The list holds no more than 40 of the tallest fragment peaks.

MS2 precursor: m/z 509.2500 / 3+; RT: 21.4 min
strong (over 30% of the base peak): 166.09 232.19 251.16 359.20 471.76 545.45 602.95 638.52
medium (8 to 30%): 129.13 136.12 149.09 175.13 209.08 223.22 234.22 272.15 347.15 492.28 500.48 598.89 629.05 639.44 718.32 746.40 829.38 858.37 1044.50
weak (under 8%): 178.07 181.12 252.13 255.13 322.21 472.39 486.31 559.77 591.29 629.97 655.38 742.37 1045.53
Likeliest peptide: IHADGSVEVRDDGR - 99%
PTMs: none | Monoisotopic mass: 1524.7281 Da | Intensity explained: 59% | Cleavages seen: 8 of 13 | From protein: DNA gyrase subunit B (gyrB, A0QNE0) | Protein positions: 69-82 | Organism: Mycolicibacterium smegmatis
Assignments: 175.13 = y1, 223.22 = a2, 232.19 = y2, 251.16 = b2, 322.21 = b3, 347.15 = y3, 359.20 = y6^2, 471.76 = y13^3, 545.45 = y10^2, 602.95 = y11^2, 638.52 = y12^2, 829.38 = y7-17

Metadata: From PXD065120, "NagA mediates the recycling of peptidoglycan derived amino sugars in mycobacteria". Species of origin: Mycolicibacterium smegmatis. Sample conditions: material: whole cells; medium: Middlebrook 7H9; time: mid-exponential phase (OD600 0.8); genotype: nagA deletion mutant. The proteins were cleaved with trypsin. Acquired on Orbitrap Fusion. Fragment m/z values are accurate only to about 0.5.